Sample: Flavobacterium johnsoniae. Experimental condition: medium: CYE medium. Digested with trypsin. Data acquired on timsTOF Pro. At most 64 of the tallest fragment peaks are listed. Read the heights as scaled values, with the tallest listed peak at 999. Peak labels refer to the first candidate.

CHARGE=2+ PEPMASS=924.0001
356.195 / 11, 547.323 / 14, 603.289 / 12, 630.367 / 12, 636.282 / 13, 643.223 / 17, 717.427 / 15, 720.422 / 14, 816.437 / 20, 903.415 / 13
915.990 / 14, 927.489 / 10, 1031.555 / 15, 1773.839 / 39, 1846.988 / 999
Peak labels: 547.323 y5, 630.367 b5, 717.427 y7, 816.437 b6, 927.489 b7-NH3, 1031.555 y10, 1846.988 parent
Peptide candidates:
- KKEMIWQGEGIGTLTR	65%
- KKEMIWQGEGLGTLTR	25%
Mass alone cannot separate the I and L versions.
Observed mass: 1845.986 Da